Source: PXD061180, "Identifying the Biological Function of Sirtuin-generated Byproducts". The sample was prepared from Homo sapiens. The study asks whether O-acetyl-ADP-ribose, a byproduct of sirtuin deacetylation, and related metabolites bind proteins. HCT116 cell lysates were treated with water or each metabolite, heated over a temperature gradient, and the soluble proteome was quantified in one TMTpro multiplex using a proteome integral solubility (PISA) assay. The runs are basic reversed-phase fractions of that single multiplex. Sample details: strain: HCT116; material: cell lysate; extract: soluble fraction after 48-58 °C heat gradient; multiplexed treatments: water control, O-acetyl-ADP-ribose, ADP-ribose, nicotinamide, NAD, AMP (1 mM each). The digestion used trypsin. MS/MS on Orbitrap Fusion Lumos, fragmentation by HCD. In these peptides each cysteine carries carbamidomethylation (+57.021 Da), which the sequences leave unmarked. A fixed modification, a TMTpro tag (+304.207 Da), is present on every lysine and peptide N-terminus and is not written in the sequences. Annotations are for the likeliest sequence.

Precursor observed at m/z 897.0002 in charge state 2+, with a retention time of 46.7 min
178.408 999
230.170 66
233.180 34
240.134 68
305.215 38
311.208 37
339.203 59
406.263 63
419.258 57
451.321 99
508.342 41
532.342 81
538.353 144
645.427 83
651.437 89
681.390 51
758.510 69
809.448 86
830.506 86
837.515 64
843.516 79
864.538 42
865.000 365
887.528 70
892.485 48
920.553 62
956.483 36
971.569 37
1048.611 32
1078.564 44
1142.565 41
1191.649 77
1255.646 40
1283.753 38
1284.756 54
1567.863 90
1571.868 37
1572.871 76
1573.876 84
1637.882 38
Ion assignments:
- y1 +K, 451.32
- y2 +S, 538.35
- y3 +I, 651.44
- y4 +W, 837.52
- y4²⁺, 419.26
- b1 +T, 406.26
- b3 +FQ, 681.39
- b4 +Q, 809.45
- b5 +M[Oxidation], 956.48
- b6 +W, 1142.57
- b7 +I, 1255.65
- y5-CH4SO, 920.55
- y6-CH4SO, 1048.61
- b5-CH4SO, 892.49
- b6-CH4SO, 1078.56
- b7-CH4SO, 1191.65
- parent-CH4SO²⁺, 865.00
- whole tag, 305.22
Putative peptide: TFQQM[Oxidation]WISK
Confidence: 99%
Modifications: oxidation on M5 | Monoisotopic mass: 1791.9839 Da | Bonds covered: 7 of 8 | Precursor neutral mass: 1791.986 Da | Cleavage: one end was not made by the enzyme | Order not fixed by the main ion series: F2-Q3